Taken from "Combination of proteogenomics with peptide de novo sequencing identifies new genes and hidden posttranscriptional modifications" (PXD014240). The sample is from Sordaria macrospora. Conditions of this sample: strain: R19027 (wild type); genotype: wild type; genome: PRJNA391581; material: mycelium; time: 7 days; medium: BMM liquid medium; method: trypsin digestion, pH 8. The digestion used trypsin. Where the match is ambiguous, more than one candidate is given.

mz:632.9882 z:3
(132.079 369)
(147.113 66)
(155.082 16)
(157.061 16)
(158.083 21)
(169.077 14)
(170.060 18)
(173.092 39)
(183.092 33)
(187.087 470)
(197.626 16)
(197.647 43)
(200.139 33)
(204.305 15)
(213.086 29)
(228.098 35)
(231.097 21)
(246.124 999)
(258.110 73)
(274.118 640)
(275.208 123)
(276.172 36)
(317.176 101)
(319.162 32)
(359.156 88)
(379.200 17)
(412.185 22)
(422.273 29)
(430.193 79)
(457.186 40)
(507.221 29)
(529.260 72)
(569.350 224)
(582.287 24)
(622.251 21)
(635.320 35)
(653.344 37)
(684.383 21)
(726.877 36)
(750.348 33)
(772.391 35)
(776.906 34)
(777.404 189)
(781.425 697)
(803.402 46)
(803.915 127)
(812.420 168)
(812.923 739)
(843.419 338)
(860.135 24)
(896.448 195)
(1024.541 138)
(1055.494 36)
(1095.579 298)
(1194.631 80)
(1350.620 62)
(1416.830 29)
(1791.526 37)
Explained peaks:
147.113,y1
275.208,y2
422.273,y3
569.350,y4
684.383,y5
781.425,y6
896.448,y7
1024.541,y8
1095.579,y9
1194.631,y10
776.906,y13++
812.420,y14++
274.118,b2
653.344,y11-NH3++
803.402,y14-H2O++
803.915,y14-NH3++
246.124,a2
155.082,int AT-H2O
173.092,int AT
200.139,int AK
213.086,int DP
231.097,int TE
258.110,int EQ
276.172,int FK
359.156,int TEQ
430.193,int ATEQ
507.221,int PDFF
635.320,int PDFFK
Candidate peptides:
- SWATEQVAKDPDFFKK - almost certain, 98%
Elemental formula: C88H129N21O26 | Calculated monoisotopic mass: 1895.9418 Da | Source protein: Carbonic anhydrase (cas2, C1L336) | Protein's organism: Sordaria macrospora